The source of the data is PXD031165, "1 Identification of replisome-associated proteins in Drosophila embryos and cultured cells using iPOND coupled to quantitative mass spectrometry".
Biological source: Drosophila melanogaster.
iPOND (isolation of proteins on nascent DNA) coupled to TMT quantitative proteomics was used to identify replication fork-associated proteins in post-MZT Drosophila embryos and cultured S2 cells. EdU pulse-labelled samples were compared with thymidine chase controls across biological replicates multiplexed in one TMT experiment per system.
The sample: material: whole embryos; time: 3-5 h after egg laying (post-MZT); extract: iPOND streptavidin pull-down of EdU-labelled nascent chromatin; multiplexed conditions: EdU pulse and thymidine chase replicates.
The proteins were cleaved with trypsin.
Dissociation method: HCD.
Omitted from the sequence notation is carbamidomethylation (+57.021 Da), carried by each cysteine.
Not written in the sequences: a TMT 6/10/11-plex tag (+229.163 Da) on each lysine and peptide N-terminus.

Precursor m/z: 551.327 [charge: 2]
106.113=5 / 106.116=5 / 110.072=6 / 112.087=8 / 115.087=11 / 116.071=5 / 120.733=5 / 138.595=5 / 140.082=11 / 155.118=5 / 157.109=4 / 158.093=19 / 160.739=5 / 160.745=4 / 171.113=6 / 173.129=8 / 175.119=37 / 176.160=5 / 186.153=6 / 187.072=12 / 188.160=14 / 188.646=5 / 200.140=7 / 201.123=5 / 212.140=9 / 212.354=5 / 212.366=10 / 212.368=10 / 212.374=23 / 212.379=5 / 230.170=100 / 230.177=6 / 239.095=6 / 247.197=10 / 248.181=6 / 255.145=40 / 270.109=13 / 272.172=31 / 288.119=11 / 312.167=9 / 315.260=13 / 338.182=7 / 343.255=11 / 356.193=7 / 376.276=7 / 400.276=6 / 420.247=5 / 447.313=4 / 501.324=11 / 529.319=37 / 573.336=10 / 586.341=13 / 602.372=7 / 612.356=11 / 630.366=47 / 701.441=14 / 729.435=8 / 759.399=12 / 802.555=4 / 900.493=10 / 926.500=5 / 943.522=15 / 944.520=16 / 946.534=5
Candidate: IGETVTPR
Match confidence: 99%
Lower-ranked matches: none close
Calculated mass: 1100.6393 Da
Matched intensity: 58%
Taxon: Drosophila melanogaster
Neutral mass: 1100.639 Da
Stretches of unproven order: none
What each peak is:
ion	m/z
y1 +R	175.119
y2 +P	272.172
y5 +TVT	573.336
y7 +GE	759.399
b1 +I	343.255
b2 +G	400.276
b3 +E	529.319
b4 +T	630.366
b5 +V	729.435
y1-18	157.109
y1-17	158.093
y2-17	255.145
y3-17	356.193
b4-18	612.356
a1	315.260
a3	501.324
a4	602.372
a5	701.441
internal GET-18	270.109
internal GET	288.119
imm R-17	112.087
intact tag	230.170